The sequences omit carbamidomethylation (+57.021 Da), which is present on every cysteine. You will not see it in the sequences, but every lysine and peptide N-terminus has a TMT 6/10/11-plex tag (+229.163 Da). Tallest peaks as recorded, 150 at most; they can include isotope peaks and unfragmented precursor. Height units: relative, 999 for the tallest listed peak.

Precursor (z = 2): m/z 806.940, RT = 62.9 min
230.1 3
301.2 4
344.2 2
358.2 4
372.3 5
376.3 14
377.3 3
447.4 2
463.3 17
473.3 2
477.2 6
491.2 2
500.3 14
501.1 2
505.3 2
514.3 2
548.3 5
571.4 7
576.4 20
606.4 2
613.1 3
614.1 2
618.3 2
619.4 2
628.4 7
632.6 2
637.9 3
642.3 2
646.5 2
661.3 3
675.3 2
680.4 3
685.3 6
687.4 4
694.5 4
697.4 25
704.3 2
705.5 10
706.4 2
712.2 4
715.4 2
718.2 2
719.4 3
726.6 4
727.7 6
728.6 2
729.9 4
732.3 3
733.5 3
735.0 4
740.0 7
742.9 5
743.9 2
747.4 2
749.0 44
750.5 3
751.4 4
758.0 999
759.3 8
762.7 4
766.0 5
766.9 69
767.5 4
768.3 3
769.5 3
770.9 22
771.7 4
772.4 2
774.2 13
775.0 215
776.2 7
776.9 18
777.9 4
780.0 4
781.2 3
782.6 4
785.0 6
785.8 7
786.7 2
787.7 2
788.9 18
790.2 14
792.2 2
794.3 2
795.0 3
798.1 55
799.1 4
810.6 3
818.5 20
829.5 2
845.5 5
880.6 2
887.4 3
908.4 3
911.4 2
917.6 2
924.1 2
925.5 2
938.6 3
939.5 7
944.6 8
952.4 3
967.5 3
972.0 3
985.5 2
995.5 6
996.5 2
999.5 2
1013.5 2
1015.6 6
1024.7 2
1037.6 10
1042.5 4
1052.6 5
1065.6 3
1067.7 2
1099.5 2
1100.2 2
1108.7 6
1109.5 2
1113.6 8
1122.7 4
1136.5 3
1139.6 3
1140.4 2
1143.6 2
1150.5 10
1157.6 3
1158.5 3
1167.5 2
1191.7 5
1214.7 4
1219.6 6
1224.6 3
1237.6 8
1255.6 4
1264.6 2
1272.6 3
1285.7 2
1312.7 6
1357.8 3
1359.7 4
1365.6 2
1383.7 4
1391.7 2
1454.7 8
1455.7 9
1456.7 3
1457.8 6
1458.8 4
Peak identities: 576.4 y3; 818.5 y5; 697.4 b6-H3PO4; 758.0 precursor-H3PO4++; 798.1 precursor-H2O++
Candidate: AAQAGS[Phospho]LEISK, 85%; or something unlisted, 15%
Formula: C61[13C]8H120N15[15N]2O24P; Backbone bonds with an ion: 2 of 10; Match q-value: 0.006; Source protein: Centrosome-associated protein CEP250 (CEP250, Q9BV73); Location: 2317-2327; Taxon: Homo sapiens; Precursor neutral mass: 1611.865 Da; Order not shown by the fragments: A1-S6, L7-E8, I9-K11

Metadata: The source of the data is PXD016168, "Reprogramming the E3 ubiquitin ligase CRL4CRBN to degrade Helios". Source species: Homo sapiens. Sample conditions: run type: fraction series; strain: Jurkat; material: cells; health: T-cell acute lymphoblastic leukemia cell line; time: 4 hours; tmt channels: vehicle (DMSO) x3, ALV1 1 µM, ALV2 1 µM; fraction: 3. Proteins were digested with trypsin. MS/MS on Orbitrap Fusion Lumos, fragmentation by CID. Fragment masses are of low resolution, good to about 0.5 m/z.